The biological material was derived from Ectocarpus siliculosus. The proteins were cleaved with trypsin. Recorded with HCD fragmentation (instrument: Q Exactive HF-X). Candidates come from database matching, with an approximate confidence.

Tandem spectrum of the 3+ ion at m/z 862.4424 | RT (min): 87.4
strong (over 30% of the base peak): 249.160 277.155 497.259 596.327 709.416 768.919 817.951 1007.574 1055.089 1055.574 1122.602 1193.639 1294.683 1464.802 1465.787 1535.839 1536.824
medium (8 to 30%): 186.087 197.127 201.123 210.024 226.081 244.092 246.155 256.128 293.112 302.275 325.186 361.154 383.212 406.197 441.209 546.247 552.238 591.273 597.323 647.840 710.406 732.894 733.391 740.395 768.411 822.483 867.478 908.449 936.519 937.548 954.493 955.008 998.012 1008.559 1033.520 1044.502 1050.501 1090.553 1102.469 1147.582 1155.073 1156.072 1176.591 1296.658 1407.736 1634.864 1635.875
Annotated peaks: 246.155 y2; 383.212 y3; 497.259 y4; 596.327 y5; 709.416 y6; 822.483 y7; 936.519 y8; 1007.574 y9; 1122.602 y10; 1193.639 y11; 597.323 y11 2+; 1294.683 y12; 647.840 y12 2+; 1464.802 y14; 732.894 y14 2+; 1535.839 y15; 768.411 y15 2+; 817.951 y16 2+; 867.478 y17 2+; 954.493 y18 2+; 998.012 y19 2+; 1090.553 y21 2+; 1155.073 y22 2+; 277.155 b2; 406.197 b3; 591.273 b5; 1050.501 b9; 1176.591 y11-NH3; 249.160 a2; 186.087 int. NA; 226.081 int. EN-H2O; 244.092 int. EN; 293.112 int. YE; 361.154 int. SC(+71.04)V; 733.391 y14 2+ 13C; 768.919 y15 2+ 13C
Leading candidate: LYENASC(+71.04)VVAGLTADANLLVNHAR
How sure: very likely, 90%
Molecular formula: C111H181N33O36S
Error: -0.5 ppm
Intensity explained: 67%
Bond coverage: 19 of 23
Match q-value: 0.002
Protein match: Proteasome subunit alpha type (Esi_0056_0116, D8LQ20)
Organism: Ectocarpus siliculosus
Measured neutral mass: 2584.305 Da